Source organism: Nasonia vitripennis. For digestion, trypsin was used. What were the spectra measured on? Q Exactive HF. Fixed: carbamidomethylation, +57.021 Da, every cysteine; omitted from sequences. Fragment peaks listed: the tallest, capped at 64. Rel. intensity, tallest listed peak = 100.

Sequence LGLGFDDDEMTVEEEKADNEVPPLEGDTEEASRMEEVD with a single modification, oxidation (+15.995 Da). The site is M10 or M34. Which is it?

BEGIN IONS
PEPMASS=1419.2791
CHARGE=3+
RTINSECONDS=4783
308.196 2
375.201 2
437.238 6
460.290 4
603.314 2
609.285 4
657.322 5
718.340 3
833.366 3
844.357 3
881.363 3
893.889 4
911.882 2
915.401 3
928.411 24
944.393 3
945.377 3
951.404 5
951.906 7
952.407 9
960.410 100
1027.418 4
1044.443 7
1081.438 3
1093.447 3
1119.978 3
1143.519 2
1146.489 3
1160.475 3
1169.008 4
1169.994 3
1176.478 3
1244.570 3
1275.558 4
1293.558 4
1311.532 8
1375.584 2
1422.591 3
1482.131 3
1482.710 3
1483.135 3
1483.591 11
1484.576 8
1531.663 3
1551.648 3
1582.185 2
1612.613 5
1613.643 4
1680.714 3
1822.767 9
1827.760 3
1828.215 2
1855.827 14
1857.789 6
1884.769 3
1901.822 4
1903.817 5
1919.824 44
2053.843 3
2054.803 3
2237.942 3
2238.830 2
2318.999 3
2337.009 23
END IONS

site: M34 | peptide: LGLGFDDDEMTVEEEKADNEVPPLEGDTEEASRM[+15.9949]EEVD. Judged by y17(2+) at 960.410, y17 at 1919.824 and b21 at 2337.009, the fit is to M34 and not to M10.

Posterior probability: 99%
What each peak is:
881.363: y7
952.407: y8
1081.438: y9
1311.532: y11
1483.591: y13
1612.613: y14
1822.767: y16
911.882: y16(2+)
1919.824: y17
960.410: y17(2+)
1482.131: y26(2+)
1531.663: y27(2+)
1582.185: y28(2+)
1884.769: y33(2+)
603.314: b6
718.340: b7
833.366: b8
1093.447: b10
1293.558: b12
1422.591: b13
1551.648: b14
1680.714: b15
2237.942: b20
2337.009: b21
1169.008: b21(2+)
1146.489: y10-CH4SO
1855.827: y17-CH4SO
1901.822: y17-H2O
928.411: y17-CH4SO(2+)
951.404: y17-H2O(2+)
951.906: y17-NH3(2+)
944.393: b9-H2O
1176.478: b11-H2O
1275.558: b12-H2O
2318.999: b21-H2O
1160.475: b21-NH3(2+)
308.196: int PPL
375.201: int GLGF
437.238: int PPLE
609.285: int PPLEGD